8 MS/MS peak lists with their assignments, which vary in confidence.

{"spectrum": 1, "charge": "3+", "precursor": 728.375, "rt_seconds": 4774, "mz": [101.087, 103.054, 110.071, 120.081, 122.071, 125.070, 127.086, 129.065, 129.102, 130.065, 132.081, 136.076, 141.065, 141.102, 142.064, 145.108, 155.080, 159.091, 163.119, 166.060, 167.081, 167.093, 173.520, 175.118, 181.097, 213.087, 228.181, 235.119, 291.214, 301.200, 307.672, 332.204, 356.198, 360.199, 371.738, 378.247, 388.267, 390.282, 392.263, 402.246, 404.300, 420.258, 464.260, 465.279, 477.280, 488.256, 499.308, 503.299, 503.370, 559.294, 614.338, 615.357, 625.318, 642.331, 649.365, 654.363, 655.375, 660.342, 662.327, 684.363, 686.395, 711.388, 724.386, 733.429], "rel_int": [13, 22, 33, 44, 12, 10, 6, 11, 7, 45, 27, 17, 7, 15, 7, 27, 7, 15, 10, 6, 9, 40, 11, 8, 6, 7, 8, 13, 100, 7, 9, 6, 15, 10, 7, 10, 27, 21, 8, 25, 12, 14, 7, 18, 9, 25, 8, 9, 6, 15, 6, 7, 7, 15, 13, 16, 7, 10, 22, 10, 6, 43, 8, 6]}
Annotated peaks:
291.214: y1 +K(itraq4)
420.258: y2 +E
614.338: y3 +H(cam)
307.672: y3²⁺
711.388: y4 +P
356.198: y4²⁺
360.199: b3 +(itraq4)-SGA
488.256: b4 +Q
559.294: b5 +A
660.342: b6 +T
402.246: y2-H2O
642.331: b6-H2O
332.204: a3
110.071: immonium H
159.091: immonium W
145.108: tag ion
Proposed sequence: (itraq4)-SGAQATWTELPWPH(cam)EK(itraq4) [75%]; else other [25%]

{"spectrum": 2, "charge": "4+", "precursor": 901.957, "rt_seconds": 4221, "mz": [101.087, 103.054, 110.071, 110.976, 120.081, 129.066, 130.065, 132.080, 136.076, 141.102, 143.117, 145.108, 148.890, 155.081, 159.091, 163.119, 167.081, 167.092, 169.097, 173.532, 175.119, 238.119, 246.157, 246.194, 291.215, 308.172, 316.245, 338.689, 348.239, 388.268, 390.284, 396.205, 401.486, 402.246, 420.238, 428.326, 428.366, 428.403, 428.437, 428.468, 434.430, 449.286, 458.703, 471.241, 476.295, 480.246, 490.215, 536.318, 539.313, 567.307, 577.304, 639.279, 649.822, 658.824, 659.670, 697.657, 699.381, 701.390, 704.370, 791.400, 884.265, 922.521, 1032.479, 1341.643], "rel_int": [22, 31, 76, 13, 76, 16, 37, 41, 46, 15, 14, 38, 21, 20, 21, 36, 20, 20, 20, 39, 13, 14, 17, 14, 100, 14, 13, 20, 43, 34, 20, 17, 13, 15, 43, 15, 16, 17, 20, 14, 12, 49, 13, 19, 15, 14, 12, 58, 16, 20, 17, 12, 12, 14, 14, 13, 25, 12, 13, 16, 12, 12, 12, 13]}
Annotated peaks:
291.215: y1 +K(itraq4)
348.239: y2 +G
449.286: y3 +T
536.318: y4 +S
699.381: y5 +Y
701.390: y17³⁺
420.238: b3 +(itraq4)-FGA
567.307: b4 +F
704.370: b5 +H
791.400: b6 +S
396.205: b6²⁺
480.246: b8²⁺ +PA
658.824: b11²⁺ +LED
471.241: b8-H2O²⁺
649.822: b11-H2O²⁺
539.313: a4
129.066: int(GA)
141.102: int(PA-CO)
169.097: int(PA)
110.071: immonium H
120.081: immonium F
136.076: immonium Y
145.108: tag ion
Proposed sequence: (itraq4)-FGAFHSPALEDADFDGK(itraq4)PM(ox)VLVAGQYSTGK(itraq4) selected as M+1 [60%]; else (itraq4)-FGAFHSPALEDADFDGK(itraq4)P(ox)MVLVAGQYSTGK(itraq4) selected as M+1 [25%]; else other [15%]
These differ only in where the modification sits.

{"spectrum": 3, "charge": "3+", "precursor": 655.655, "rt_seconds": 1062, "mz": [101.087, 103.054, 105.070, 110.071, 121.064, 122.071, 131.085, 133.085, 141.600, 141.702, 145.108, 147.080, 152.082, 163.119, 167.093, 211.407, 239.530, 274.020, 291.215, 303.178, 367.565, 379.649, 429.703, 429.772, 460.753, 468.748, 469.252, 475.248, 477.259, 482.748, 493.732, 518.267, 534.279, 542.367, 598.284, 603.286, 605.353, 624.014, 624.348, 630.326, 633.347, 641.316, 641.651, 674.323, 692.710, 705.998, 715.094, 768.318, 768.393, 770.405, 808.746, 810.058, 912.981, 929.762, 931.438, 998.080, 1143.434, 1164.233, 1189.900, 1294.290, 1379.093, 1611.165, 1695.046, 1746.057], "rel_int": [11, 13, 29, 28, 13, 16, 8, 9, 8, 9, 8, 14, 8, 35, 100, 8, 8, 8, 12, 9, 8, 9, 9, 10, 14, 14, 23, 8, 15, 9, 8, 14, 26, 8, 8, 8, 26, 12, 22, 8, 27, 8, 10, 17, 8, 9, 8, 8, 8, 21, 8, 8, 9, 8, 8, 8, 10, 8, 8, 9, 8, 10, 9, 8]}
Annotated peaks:
303.178: y3 +AGR
603.286: y6 +GNE
674.323: y7 +A
598.284: y12²⁺
477.259: b3 +(itraq4)-FGQ
534.279: b4 +G
633.347: b5 +V
770.405: b6 +H
482.748: b7²⁺ +H(cam)
518.267: b8²⁺ +A
605.353: a5
110.071: immonium H
145.108: tag ion
Proposed sequence: (itraq4)-FGQGVHH(cam)AAGQAGNEAGR [75%]; else other [25%]

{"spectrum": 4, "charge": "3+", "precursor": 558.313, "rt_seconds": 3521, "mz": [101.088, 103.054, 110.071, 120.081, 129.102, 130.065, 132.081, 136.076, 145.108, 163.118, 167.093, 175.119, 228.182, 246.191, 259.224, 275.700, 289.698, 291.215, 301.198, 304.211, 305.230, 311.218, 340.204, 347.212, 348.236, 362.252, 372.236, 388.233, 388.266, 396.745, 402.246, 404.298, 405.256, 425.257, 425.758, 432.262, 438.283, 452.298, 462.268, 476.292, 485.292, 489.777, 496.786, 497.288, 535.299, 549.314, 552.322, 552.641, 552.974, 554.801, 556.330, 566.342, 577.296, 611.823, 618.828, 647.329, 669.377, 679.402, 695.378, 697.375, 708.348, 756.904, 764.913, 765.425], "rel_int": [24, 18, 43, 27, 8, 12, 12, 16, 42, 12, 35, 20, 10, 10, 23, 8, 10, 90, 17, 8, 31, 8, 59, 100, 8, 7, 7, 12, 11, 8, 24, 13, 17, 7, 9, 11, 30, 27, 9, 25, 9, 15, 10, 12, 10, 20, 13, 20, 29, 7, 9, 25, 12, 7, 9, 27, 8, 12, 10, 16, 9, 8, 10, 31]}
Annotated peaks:
291.215: y1 +K(itraq4)
438.283: y2 +F
552.322: y3 +N
695.378: y4 +E(me)
679.402: b3 +(itraq4)-FK(itraq4)D
340.204: b3²⁺
396.745: b4²⁺ +L
425.257: b5²⁺ +G
489.777: b6²⁺ +E
535.299: y3-NH3
388.233: b4-NH3²⁺
552.641: precursor-NH3³⁺
120.081: immonium F
145.108: tag ion
552.974: precursor-NH3³⁺ iso1
Proposed sequence: (itraq4)-FK(itraq4)DLGEE(me)NFK(itraq4) [75%]; else (itraq4)-FK(itraq4)DLGE(me)ENFK(itraq4) [10%]; else other [15%]
These differ only in where the modification sits.

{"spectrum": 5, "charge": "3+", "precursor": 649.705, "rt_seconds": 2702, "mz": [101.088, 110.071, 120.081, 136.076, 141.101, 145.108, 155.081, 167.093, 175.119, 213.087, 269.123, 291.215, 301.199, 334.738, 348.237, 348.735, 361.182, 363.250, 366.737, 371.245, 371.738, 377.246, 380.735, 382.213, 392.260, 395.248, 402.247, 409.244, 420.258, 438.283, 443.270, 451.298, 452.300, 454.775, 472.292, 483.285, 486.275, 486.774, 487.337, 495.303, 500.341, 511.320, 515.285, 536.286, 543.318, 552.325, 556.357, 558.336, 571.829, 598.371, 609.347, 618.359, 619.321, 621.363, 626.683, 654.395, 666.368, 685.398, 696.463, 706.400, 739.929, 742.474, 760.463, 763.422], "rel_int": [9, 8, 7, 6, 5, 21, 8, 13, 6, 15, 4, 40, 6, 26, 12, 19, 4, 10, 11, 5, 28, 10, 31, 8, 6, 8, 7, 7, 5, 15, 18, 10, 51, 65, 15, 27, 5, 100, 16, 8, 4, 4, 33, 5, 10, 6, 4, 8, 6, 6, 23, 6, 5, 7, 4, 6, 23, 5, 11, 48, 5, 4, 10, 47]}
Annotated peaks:
291.215: y1 +K(itraq4)
438.283: y2 +F
552.325: y3 +N
609.347: y4 +G
706.400: y5 +P
760.463: b4
380.735: b4²⁺
515.285: b6²⁺ +PD(cam)
571.829: b7²⁺ +L
621.363: b8²⁺ +V
500.341: b2-CH4SO
696.463: b4-CH4SO
420.258: b5-H2O²⁺
269.123: int(PGN)
120.081: immonium F
145.108: tag ion
Proposed sequence: (itraq4)-M(ox)K(itraq4)PVPD(cam)LVPGNFK(itraq4) [50%]; else (itraq4)-MK(itraq4)P(ox)VPD(cam)LVPGNFK(itraq4) [10%]; else other [40%]
These differ only in where the modification sits.

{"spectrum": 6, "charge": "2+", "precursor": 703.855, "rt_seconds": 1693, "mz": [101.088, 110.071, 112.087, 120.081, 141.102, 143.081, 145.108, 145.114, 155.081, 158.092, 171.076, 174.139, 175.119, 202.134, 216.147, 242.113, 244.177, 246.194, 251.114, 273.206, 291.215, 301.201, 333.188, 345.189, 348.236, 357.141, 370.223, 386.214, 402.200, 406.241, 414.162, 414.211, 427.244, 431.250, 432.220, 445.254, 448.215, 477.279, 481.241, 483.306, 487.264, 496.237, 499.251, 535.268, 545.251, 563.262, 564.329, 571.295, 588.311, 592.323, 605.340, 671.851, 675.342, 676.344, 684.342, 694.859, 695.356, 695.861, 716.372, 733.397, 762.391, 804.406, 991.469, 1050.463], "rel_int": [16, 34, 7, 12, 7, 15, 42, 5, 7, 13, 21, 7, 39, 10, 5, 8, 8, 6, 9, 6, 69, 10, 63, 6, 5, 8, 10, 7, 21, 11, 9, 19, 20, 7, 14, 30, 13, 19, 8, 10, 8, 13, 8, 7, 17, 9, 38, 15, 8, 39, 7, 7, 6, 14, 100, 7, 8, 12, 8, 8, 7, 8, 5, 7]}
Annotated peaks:
175.119: y1 +R
333.188: y3 +SA
448.215: y4 +D
675.342: y6 +NL
1050.463: y10
244.177: b1 +(itraq4)-V
158.092: y1-NH3
483.306: b4-H2O
694.859: precursor-H2O²⁺
112.087: immonium R-NH3
145.108: tag ion
695.356: precursor-H2O²⁺ iso1
695.861: precursor-H2O²⁺ iso2
Proposed sequence: (itraq4)-VIGSGC(pam)NLDSAR [40%]; else other [60%]

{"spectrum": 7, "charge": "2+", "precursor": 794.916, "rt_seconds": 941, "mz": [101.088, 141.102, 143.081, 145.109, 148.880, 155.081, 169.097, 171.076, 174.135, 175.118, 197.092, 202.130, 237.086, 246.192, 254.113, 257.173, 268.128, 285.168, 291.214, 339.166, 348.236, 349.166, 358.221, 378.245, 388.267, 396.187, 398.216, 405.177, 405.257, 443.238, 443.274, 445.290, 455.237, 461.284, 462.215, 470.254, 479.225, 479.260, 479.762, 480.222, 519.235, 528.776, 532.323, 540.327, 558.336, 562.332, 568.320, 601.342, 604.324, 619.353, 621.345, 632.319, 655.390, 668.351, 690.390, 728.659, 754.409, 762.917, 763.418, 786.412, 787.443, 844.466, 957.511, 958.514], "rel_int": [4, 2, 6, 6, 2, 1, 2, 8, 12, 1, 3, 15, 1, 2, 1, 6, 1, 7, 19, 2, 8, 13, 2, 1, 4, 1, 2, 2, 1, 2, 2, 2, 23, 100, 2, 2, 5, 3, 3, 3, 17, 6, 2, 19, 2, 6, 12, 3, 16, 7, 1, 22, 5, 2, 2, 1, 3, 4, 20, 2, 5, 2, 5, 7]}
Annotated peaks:
291.214: y1 +K(itraq4)
348.236: y2 +G
461.284: y3 +P(ox)
562.332: y4 +T
619.353: y5 +G
690.390: y6 +A
787.443: y7 +P
844.466: y8 +G
957.511: y9 +P(ox)
479.260: y9²⁺
202.130: b1 +(itraq4)-G
349.166: b2 +M(ox)
462.215: b3 +P(ox)
519.235: b4 +G
632.319: b5 +L
443.274: y3-H2O
601.342: y5-H2O
470.254: y9-H2O²⁺
285.168: b2-CH4SO
398.216: b3-CH4SO
455.237: b4-CH4SO
568.320: b5-CH4SO
174.135: a1
604.324: a5
762.917: precursor-CH4SO²⁺
141.102: int(PA-CO)
143.081: int(P(ox)G-CO)
155.081: int(GP)
169.097: int(PA)
171.076: int(P(ox)G)
268.128: int(P(ox)GP)
339.166: int(P(ox)GPA)
396.187: int(P(ox)GPAG)
145.109: tag ion
479.762: y9²⁺ iso1
Proposed sequence: (itraq4)-GM(ox)P(ox)GLP(ox)GPAGTP(ox)GK(itraq4) [75%]; else other [25%]

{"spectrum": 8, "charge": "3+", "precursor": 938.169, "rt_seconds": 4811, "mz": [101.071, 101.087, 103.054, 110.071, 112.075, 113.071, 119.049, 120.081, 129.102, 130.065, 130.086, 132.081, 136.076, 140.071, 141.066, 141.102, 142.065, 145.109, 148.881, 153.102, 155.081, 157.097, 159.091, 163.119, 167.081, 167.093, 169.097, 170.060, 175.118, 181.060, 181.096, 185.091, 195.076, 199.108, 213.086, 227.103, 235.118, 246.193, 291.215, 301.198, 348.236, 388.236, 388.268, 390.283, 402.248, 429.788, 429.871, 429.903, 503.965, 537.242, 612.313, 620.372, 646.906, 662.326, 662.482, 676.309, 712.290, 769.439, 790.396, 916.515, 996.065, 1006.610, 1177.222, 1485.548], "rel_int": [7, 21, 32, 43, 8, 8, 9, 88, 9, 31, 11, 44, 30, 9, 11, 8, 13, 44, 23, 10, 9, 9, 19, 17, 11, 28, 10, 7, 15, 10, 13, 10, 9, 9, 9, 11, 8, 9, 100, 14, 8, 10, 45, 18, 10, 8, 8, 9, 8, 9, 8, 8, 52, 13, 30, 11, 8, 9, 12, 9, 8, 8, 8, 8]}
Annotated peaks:
291.215: y1 +K(itraq4)
390.283: y2 +V
662.482: y3 +K(itraq4)
646.906: y7²⁺
676.309: b5
612.313: b5-CH4SO
916.515: precursor-CH4SO³⁺
159.091: immonium W
145.109: tag ion
Proposed sequence: (itraq4)-M(ox)GPTELLIEMEDWK(itraq4)GDK(itraq4)VK(itraq4) selected as M+1 [60%]; else (itraq4)-MGP(ox)TELLIEMEDWK(itraq4)GDK(itraq4)VK(itraq4) selected as M+1 [5%]; else other [35%]
These differ only in where the modification sits.

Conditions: The sample under study is from Homo sapiens. Protein digestion was performed with trypsin. MS instrument: LTQ Orbitrap | fragmentation: HCD.